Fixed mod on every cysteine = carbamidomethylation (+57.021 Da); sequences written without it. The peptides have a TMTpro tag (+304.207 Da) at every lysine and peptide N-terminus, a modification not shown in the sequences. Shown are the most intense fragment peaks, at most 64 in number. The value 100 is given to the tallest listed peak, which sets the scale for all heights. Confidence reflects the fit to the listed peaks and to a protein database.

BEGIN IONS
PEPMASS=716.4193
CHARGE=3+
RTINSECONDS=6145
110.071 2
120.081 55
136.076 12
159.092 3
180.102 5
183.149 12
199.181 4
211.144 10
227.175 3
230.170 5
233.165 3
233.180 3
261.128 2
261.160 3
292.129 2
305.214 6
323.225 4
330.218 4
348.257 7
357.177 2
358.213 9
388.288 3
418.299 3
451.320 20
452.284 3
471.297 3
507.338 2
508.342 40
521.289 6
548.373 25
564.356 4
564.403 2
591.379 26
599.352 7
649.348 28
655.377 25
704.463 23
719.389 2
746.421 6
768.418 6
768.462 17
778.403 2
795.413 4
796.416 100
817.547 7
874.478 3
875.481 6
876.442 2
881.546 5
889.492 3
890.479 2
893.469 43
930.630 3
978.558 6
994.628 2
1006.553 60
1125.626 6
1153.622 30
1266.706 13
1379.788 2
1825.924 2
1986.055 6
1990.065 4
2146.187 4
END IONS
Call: TDQFPLFLIIM[Oxidation]GK
Reliability: 0.99
Modifications: oxidation on M11
Theoretical neutral mass: 2146.2357 Da
Mass error: +0.2 ppm
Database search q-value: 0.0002
From protein: FAS-associated factor 1 (Faf1, Q924K2)
Organism: Rattus norvegicus
Annotated peaks:
imm(F)	120.081
int(PL-CO)	183.149
int(LI-CO)	199.181
int(PL)	211.144
int(LI)	227.175
int(LF-CO)	233.165
int(IM[Oxidation])	261.128
int(LF)	261.160
intact tag	305.214
int(FPL)	358.213
y1	451.320
int(PLFL)	471.297
y2	508.342
b2	521.289
y3-CH4SO	591.379
b3	649.348
y3	655.377
y4-CH4SO	704.463
a4	768.418
y4	768.462
b4-H2O	778.403
b4	796.416
y5-CH4SO	817.547
b5-NH3	876.442
y5	881.546
b5	893.469
y6-CH4SO	930.630
a6	978.558
y6	994.628
b6	1006.553
a7	1125.626
b7	1153.622
b8	1266.706
b9	1379.788

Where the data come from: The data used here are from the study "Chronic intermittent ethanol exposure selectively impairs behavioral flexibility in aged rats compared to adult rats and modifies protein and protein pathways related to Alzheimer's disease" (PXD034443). Sample origin: Rattus norvegicus. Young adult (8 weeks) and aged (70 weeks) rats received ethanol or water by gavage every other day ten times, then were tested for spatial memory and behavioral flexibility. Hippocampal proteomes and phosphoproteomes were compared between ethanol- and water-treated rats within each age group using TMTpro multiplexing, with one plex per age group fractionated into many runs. Conditions of this sample: material: hippocampus; time: aged (70 weeks old at start); tmt mix: ethanol gavage and water gavage rats; fraction: 22. enzyme=trypsin. Data acquired on Q Exactive HF.